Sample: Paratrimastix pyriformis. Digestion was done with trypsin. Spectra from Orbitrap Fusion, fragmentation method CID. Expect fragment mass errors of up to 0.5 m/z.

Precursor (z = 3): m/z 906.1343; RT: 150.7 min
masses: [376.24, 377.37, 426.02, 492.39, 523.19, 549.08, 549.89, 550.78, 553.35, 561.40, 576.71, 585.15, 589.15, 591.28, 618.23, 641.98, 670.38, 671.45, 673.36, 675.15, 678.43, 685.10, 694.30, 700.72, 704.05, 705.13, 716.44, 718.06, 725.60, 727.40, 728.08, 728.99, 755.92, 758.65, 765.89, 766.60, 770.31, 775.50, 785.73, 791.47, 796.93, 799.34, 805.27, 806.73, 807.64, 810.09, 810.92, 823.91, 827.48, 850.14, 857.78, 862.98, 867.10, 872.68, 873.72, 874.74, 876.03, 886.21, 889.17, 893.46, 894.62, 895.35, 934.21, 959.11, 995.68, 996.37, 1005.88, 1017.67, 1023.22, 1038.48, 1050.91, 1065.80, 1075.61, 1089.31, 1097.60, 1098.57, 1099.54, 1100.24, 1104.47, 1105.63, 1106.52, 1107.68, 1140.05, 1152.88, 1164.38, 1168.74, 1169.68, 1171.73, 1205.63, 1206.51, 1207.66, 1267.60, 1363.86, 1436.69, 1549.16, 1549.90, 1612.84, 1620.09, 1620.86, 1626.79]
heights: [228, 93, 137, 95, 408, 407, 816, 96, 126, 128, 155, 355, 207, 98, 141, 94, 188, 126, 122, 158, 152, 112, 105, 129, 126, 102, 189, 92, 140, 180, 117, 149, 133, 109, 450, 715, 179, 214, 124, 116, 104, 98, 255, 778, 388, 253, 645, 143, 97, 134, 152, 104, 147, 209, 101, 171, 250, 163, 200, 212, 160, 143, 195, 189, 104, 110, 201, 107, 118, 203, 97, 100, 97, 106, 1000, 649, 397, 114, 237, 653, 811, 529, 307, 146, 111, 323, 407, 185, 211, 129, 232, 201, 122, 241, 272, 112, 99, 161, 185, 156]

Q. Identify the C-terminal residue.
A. It is lysine (K).

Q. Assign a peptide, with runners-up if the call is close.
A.
* (tmt)-ALFGGPEGFPC(cam)SVAPSGEGFFK(tmt) 0.99

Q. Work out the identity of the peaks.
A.
y1	376.24
y2	523.19
b3	561.40
y9^2	585.15
b4	618.23
y3	670.38
b12^2	725.60
y4	727.40
b13-H2O^2	765.89
y13^2	806.73
b15-H2O^2	850.14
b18^2	995.68
y8	1097.60
y8 iso1	1098.57
b9	1105.63
y9	1168.74
y10	1267.60

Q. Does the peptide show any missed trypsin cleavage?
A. No site was missed.

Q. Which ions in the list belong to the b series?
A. b3, b4, b9, b12 and b18.

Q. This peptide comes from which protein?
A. Vps53 (PAPYR_3146, A0ABQ8UMX6), residues 699 to 720.